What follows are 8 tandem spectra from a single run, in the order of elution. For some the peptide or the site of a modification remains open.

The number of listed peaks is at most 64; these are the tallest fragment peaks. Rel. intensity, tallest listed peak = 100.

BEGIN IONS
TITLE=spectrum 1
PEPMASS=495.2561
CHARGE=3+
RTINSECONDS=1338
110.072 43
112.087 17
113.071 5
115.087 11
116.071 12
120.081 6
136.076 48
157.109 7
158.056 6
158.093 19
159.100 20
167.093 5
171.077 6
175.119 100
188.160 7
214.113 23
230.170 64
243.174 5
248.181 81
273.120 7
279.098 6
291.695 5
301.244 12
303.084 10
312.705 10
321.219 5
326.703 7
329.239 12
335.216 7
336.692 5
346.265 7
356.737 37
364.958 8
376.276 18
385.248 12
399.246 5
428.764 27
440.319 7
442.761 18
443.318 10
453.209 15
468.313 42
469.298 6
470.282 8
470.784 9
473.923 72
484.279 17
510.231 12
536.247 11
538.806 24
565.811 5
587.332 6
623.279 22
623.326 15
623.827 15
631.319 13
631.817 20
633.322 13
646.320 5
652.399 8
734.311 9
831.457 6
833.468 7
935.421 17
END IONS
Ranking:
#1 [TMT6plex]-VRPSQSM[Oxidation]YDR | almost certain
Monoisotopic mass: 1482.7452 Da
Bond coverage: 7 of 9
Protein: Proteasome subunit alpha type-6, putative (PF3D7_0807500, Q8IAR3)
Organism: Plasmodium falciparum
Order not fixed by the main ion series: P3-S4, Y8-D9
What each peak is:
  112.09 imm. R-NH3
  136.08 imm. Y
  157.11 y1-H2O
  158.09 y1-NH3
  175.12 y1
  230.17 cleaved tag
  243.17 b2(2+)
  273.12 y2-NH3
  301.24 a1
  326.70 b4-NH3(2+)
  329.24 b1
  335.22 b4(2+)
  399.25 b5(2+)
  442.76 b6(2+)
  453.21 y3
  468.31 b2-NH3
  473.92 precursor-CH4SO(3+)
  536.25 y4-CH4SO
  623.28 y5-CH4SO
  646.32 b9-H2O(2+)
  652.40 b4-NH3
  935.42 y8-CH4SO

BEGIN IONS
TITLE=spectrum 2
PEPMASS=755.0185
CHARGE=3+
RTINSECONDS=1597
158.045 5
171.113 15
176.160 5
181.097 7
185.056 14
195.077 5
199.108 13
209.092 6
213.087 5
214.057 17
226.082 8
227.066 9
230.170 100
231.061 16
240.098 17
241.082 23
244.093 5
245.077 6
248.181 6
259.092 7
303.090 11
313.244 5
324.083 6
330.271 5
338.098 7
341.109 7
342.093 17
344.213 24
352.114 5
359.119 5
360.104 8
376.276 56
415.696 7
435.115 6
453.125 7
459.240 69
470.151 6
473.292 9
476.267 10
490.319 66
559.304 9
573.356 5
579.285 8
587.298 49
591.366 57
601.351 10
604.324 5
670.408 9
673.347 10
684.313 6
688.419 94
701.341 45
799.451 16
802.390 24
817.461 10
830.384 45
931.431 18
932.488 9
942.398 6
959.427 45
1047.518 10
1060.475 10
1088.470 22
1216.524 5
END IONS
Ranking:
#1 [TMT6plex]-NDQNEEEQN[Deamidated]DEPTNK[TMT6plex] | highly likely
Monoisotopic mass: 2262.0290 Da
Bond coverage: 14 of 14
Protein: Uncharacterized protein (PF3D7_0530000, Q8I3G7)
Organism: Plasmodium falciparum
Order not fixed by the main ion series: none
What each peak is:
  171.11 int(PT-CO)
  181.10 int(PT-H2O)
  199.11 int(PT)
  227.07 int(DE-H2O)
  230.17 cleaved tag
  231.06 int(N[Deamidated]D)
  241.08 int(EE-H2O)
  244.09 int(DQ)
  245.08 int(DE)
  259.09 int(EE)
  342.09 int(N[Deamidated]DE-H2O)
  344.21 b1
  359.12 int(QN[Deamidated]D)
  360.10 int(N[Deamidated]DE)
  376.28 y1
  459.24 b2
  473.29 y2-NH3
  490.32 y2
  559.30 a3
  573.36 y3-H2O
  579.29 y8-H2O(2+)
  587.30 b3
  591.37 y3
  670.41 y4-H2O
  673.35 a4
  684.31 b4-NH3
  688.42 y4
  701.34 b4
  799.45 y5-H2O
  802.39 a5
  817.46 y5
  830.38 b5
  931.43 a6
  932.49 y6
  942.40 b6-NH3
  959.43 b6
  1047.52 y7
  1060.48 a7
  1088.47 b7
  1216.52 b8

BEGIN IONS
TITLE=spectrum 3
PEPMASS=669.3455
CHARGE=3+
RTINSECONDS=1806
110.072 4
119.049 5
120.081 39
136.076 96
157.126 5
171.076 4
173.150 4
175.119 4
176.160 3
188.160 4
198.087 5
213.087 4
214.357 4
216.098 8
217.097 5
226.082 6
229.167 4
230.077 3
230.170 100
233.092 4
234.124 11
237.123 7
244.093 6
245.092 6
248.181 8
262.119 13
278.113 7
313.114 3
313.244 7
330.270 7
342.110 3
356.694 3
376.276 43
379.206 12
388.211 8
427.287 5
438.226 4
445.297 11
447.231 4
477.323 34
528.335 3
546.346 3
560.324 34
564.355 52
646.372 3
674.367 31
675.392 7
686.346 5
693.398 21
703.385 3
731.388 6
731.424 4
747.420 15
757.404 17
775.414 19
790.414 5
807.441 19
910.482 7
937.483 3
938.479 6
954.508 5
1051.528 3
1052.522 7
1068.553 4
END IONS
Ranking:
#1 K[TMT6plex]SDNTYNFNESTK[TMT6plex] | highly likely
#2 [TMT6plex]-KSDNTYNFNESTK[TMT6plex] | less likely
The doubt is over which residue is modified.
Monoisotopic mass: 2005.0158 Da
Bond coverage: 11 of 12
Protein: Glucose-6-phosphate isomerase (GGI.R1, P18240)
Organism: Plasmodium falciparum
Order not fixed by the main ion series: K1-S2
What each peak is, taking the likeliest candidate:
  120.08 imm. F
  136.08 imm. Y
  198.09 int(NT-H2O)
  216.10 int(NT)
  226.08 int(NE-H2O)
  230.08 int(DN)
  230.17 cleaved tag
  234.12 int(NF-CO)
  244.09 int(NE)
  262.12 int(NF)
  278.11 int(YN)
  330.27 a1
  376.28 y1
  379.21 b5-H2O(2+)
  388.21 b5(2+)
  427.29 b2-H2O
  445.30 b2
  477.32 y2
  546.35 y3-H2O
  560.32 b3
  564.36 y3
  646.37 a4
  674.37 b4
  675.39 y4-H2O
  693.40 y4
  747.42 a5
  757.40 b5-H2O
  775.41 b5
  790.41 y5-NH3
  807.44 y5
  910.48 a6
  937.48 y6-NH3
  938.48 b6
  954.51 y6
  1051.53 y7-NH3
  1052.52 b7
  1068.55 y7

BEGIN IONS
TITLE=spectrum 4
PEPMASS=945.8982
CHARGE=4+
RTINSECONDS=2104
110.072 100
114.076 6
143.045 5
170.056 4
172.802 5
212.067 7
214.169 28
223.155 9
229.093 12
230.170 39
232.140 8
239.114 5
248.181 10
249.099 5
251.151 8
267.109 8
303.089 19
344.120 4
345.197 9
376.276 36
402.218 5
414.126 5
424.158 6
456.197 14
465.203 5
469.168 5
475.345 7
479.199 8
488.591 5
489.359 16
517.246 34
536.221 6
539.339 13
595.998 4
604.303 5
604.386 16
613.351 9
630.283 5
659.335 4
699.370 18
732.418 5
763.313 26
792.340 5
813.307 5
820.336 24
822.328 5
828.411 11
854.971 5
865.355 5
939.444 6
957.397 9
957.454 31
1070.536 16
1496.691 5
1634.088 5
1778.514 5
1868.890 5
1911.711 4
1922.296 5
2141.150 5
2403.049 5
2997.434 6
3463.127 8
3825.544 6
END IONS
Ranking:
#1 [TMT6plex]-DGDMN[Deamidated]GHNNNNNDNNNIDDDEHIEEC[Carbamidomethyl]YK[TMT6plex] as its M+2 isotope | highly likely
Monoisotopic mass: 3777.5545 Da
Bond coverage: 14 of 27
Protein: Glutamate dehydrogenase (gdh, Q9NGT0)
Organism: Plasmodium falciparum
Order not fixed by the main ion series: M4-N5, N9-E21
What each peak is:
  110.07 imm. H
  223.16 int(HI-CO)
  229.09 int(NN)
  230.17 cleaved tag
  239.11 int(EH-CO)
  249.10 int(EH-H2O)
  251.15 int(HI)
  267.11 int(EH)
  344.12 int(NND)
  345.20 b1
  376.28 y1
  402.22 b2
  424.16 int(N[Deamidated]GHN)
  479.20 b7(2+)
  517.25 b3
  536.22 b8(2+)
  539.34 y2
  604.30 y7(2+)
  699.37 y3
  763.31 b5
  792.34 a6
  813.31 b13-NH3(2+)
  820.34 b6
  828.41 y4
  939.44 y5-H2O
  957.40 b7
  957.45 y5
  1070.54 y6

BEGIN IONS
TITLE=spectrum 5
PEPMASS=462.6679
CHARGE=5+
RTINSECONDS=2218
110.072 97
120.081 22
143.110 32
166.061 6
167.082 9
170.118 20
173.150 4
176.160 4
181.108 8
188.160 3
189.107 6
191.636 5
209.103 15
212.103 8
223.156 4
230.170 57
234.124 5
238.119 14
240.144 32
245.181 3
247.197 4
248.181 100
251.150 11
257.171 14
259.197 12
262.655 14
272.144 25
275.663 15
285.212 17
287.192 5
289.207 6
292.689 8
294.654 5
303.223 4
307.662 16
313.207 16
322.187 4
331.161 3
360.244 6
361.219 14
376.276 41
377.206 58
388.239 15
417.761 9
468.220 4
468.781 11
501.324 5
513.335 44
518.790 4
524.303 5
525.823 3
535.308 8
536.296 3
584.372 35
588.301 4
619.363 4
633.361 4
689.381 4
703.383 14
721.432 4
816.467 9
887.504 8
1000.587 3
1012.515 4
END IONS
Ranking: no reliable match

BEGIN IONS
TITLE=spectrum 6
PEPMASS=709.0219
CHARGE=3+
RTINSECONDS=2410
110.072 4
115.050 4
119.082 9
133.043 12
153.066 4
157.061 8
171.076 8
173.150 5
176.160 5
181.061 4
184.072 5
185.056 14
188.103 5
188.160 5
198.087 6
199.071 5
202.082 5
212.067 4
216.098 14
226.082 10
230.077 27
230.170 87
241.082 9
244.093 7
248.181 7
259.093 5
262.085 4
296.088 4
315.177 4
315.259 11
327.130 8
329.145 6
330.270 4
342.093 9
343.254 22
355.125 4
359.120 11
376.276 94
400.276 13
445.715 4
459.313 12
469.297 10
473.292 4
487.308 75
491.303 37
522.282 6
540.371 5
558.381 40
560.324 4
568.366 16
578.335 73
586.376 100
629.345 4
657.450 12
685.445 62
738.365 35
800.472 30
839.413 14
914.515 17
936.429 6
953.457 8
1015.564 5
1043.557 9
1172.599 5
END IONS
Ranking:
#1 [TMT6plex]-LGSVVN[Deamidated]NEENTC[Carbamidomethyl]SDK[TMT6plex] | highly likely
Monoisotopic mass: 2124.0411 Da
Bond coverage: 14 of 14
Protein: Aminopeptidase N (M1AAP, O96935)
Organism: Plasmodium falciparum
Order not fixed by the main ion series: none
What each peak is:
  133.04 imm. C(cam)
  188.10 int(NT-CO)
  198.09 int(NT-H2O)
  202.08 int(N[Deamidated]N-CO)
  216.10 int(NT)
  226.08 int(NE-H2O)
  230.08 int(N[Deamidated]N)
  230.17 cleaved tag
  241.08 int(EE-H2O)
  244.09 int(NE)
  259.09 int(EE)
  262.09 int(TC[Carbamidomethyl])
  315.26 a1
  329.15 int(VN[Deamidated]N)
  343.25 b1
  359.12 int(N[Deamidated]NE)
  376.28 y1
  400.28 b2
  459.31 a3
  469.30 b3-H2O
  473.29 y2-H2O
  487.31 b3
  491.30 y2
  558.38 a4
  560.32 y3-H2O
  568.37 b4-H2O
  578.34 y3
  586.38 b4
  657.45 a5
  685.45 b5
  738.37 y4
  800.47 b6
  839.41 y5
  914.52 b7
  936.43 y6-NH3
  953.46 y6
  1015.56 a8
  1043.56 b8
  1172.60 b9

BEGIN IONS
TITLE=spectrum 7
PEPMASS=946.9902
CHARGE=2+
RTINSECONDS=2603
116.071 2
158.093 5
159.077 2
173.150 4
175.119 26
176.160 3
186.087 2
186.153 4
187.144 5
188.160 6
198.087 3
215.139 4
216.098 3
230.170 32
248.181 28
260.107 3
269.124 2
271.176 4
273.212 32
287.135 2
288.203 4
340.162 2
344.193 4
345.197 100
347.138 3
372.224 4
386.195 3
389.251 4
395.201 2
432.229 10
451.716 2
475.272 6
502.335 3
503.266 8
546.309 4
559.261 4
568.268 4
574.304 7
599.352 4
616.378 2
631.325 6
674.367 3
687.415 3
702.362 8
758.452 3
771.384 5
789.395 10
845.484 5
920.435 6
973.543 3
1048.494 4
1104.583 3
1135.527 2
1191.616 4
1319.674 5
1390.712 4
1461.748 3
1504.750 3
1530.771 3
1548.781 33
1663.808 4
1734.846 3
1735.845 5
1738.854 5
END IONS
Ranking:
#1 [TMT6plex]-N[Deamidated]SAAGASMQSAANITLR | almost certain
Monoisotopic mass: 1891.9625 Da
Bond coverage: 16 of 16
Protein: Pyruvate kinase (PF3D7_0626800, C6KTA4)
Organism: Plasmodium falciparum
Order not fixed by the main ion series: none
What each peak is:
  158.09 y1-NH3
  159.08 int(SA)
  175.12 y1
  186.09 int(AN)
  187.14 int(IT-CO)
  198.09 int(QS-H2O)
  215.14 int(IT)
  216.10 int(QS)
  230.17 cleaved tag
  260.11 int(MQ)
  269.12 int(QSA-H2O)
  271.18 y2-NH3
  287.14 int(QSA)
  288.20 y2
  345.20 b1
  347.14 int(SMQ)
  372.22 y3-NH3
  389.25 y3
  432.23 b2
  475.27 a3
  502.34 y4
  503.27 b3
  546.31 a4
  574.30 b4
  599.35 y5-NH3
  616.38 y5
  631.33 b5
  674.37 a6
  687.42 y6
  702.36 b6
  758.45 y7
  771.38 b7-H2O
  789.40 b7
  845.48 y8
  920.44 b8
  973.54 y9
  1048.49 b9
  1104.58 y10
  1135.53 b10
  1191.62 y11
  1319.67 y13
  1390.71 y14
  1461.75 y15
  1530.77 y16-H2O
  1548.78 y16

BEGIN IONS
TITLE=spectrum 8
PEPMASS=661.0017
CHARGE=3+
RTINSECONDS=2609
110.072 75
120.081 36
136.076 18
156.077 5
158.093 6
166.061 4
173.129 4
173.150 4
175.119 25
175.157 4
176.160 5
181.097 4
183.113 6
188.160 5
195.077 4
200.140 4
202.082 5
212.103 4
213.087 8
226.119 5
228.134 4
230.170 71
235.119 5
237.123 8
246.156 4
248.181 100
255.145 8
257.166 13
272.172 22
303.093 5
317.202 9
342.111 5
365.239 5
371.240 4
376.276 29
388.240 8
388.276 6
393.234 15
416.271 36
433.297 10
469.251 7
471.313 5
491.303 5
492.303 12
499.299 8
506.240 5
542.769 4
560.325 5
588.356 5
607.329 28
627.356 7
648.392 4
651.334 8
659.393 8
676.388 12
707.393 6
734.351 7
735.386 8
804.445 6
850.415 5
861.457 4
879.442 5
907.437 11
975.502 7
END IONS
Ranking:
#1 [TMT6plex]-YVN[Deamidated]QN[Deamidated]GVNSFQQVPR | almost certain
Monoisotopic mass: 1979.9904 Da
Bond coverage: 13 of 14
Protein: CUGBP Elav-like family member 1 (PF3D7_1359400, Q8IDB7)
Organism: Plasmodium falciparum
Order not fixed by the main ion series: S9-F10
What each peak is:
  120.08 imm. F
  136.08 imm. Y
  158.09 y1-NH3
  175.12 y1
  230.17 cleaved tag
  255.15 y2-NH3
  272.17 y2
  365.24 a1
  371.24 y3
  393.23 b1
  492.30 b2
  499.30 y4
  607.33 b3
  627.36 y5
  707.39 a4
  735.39 b4
  850.42 b5
  861.46 y7
  879.44 a6
  907.44 b6
  975.50 y8

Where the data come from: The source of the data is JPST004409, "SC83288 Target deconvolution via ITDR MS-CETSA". Taxonomy: Plasmodium falciparum. Live parasite cells treated with SC83288 dose series or DMSO, heat challenged, soluble proteins digested, TMT labelled (DMSO TMT131, highest dose TMT126), pooled, high-pH reversed-phase fractionated into 20 fractions, analysed on Q Exactive. Conditions of this sample: run type: fraction series; material: live cells; treatment: SC83288 dose series and vehicle (DMSO); thermal challenge temperature: 37 °C; TMT channels: 10-point SC83288 concentration range and DMSO; fraction: 8. The proteins had been digested by trypsin. MS2 spectra: HCD, acquired on Q Exactive.